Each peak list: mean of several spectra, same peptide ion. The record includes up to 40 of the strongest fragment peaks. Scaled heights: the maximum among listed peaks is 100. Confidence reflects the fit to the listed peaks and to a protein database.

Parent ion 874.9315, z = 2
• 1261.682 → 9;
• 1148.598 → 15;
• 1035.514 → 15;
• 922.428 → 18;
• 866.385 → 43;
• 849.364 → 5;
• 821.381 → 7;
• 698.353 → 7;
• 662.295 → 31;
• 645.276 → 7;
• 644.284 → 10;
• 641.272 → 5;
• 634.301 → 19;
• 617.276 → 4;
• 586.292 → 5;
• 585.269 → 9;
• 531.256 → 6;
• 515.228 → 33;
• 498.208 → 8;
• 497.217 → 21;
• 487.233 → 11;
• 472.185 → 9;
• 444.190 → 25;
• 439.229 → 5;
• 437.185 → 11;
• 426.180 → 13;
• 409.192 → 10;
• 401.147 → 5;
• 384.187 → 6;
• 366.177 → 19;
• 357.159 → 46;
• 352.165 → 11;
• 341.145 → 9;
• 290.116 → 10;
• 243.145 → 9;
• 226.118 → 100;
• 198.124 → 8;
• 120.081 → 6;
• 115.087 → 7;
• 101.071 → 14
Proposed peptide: DPQM(ox)LLITAIDDTMR
Confidence: 0.90
Modified residues: oxidation on M4
Calculated monoisotopic mass: 1747.8485 Da
Matched intensity: 14%
Bonds covered: 6 of 14
Source protein: Uncharacterized protein YmgD (ymgD, P0AB46)
Position in protein: 90-104
Species: Escherichia coli
Order not shown by the fragments: D1-Q3, A9-R15
Fragment ions:
ion	m/z
immonium Q	101.071
b3	341.145
y7	821.381
y8	922.428
y9	1035.514
y10	1148.598
y11	1261.682

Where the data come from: Biological source: Escherichia coli. Fragmentation used: HCD.